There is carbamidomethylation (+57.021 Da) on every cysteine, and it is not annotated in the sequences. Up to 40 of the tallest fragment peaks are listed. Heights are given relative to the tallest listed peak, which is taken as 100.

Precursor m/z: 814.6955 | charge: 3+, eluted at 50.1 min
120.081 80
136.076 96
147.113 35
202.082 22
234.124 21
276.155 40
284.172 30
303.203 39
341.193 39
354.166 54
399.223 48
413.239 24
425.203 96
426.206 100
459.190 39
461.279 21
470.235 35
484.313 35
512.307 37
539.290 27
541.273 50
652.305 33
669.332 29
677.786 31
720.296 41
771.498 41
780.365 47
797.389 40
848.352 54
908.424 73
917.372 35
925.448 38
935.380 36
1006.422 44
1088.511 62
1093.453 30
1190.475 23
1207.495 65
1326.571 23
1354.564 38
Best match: (+43.01)-DERFEQSASNFYQQQAEGHK
How sure: 0.99
Molecular formula: C103H148N32O38
Precursor error: +0.6 ppm
Protein: Bridging integrator 2 (BIN2, Q9UBW5)
Location: 40-59
Organism: Homo sapiens
Fragment assignments: 147.113 is y1 | 284.172 is y2 | 341.193 is y3 | 470.235 is y4 | 541.273 is y5 | 669.332 is y6 | 797.389 is y7 | 925.448 is y8 | 1088.511 is y9 | 720.296 is b5 | 848.352 is b6 | 935.380 is b7 | 1006.422 is b8 | 1093.453 is b9 | 1207.495 is b10 | 1354.564 is b11 | 677.786 is b11²⁺ | 652.305 is y6-NH3 | 780.365 is y7-NH3 | 908.424 is y8-NH3 | 917.372 is b7-H2O | 459.190 is b7-H2O²⁺ | 1190.475 is b10-NH3 | 1326.571 is a11 | 202.082 is internal SN | 120.081 is immonium F | 136.076 is immonium Y

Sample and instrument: The sample was prepared from Homo sapiens. The sample: clinical group: histologically normal; time: adult; material: CD4+ T cells; extract: basic reversed-phase peptide fractionation; method: basic reversed-phase fractionation, LTQ Orbitrap Elite; fraction: 20. Proteins were digested with trypsin. Peptide fragmentation: HCD.